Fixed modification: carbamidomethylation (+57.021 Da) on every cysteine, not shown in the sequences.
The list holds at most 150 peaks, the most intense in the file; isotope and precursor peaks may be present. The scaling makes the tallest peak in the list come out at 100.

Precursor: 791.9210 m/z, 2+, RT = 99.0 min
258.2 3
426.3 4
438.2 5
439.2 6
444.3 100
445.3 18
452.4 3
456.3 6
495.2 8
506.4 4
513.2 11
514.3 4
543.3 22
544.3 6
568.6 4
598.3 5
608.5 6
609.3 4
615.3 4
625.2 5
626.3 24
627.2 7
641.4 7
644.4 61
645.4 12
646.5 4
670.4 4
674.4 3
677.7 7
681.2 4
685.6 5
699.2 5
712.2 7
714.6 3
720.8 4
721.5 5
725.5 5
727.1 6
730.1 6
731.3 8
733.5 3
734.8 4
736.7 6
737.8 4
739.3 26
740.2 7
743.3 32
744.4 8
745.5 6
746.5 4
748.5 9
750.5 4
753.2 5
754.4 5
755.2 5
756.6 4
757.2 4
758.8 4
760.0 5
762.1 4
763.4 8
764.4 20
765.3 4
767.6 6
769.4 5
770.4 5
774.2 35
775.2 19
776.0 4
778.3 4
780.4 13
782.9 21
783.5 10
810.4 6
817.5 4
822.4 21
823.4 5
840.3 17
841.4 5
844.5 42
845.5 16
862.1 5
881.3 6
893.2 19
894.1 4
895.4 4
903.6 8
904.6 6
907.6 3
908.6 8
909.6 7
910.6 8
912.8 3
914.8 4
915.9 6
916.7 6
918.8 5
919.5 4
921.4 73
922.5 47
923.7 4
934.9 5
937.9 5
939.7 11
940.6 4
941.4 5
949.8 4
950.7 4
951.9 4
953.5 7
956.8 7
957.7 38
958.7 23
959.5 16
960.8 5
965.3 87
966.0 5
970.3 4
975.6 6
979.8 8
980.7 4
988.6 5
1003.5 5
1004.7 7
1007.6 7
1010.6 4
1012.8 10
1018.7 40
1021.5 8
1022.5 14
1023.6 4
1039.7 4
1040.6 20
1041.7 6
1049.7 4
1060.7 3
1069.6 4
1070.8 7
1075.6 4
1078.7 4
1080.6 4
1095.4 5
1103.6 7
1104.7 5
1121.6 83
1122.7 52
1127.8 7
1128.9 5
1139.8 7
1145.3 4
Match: no peptide assigned
Precursor neutral mass: 1581.827 Da

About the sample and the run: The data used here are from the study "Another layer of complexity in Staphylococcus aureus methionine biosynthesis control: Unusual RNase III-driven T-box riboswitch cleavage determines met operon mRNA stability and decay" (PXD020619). The biological source of the sample is Staphylococcus aureus subsp. aureus str. Newman. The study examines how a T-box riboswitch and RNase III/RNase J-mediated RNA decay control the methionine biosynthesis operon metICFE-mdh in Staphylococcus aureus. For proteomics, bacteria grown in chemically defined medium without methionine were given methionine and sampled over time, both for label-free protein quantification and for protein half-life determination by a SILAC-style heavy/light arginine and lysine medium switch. Enzyme used for proteolysis: trypsin. MS/MS fragmentation: CID. Fragments were measured at unit resolution, so match them within 0.5 m/z.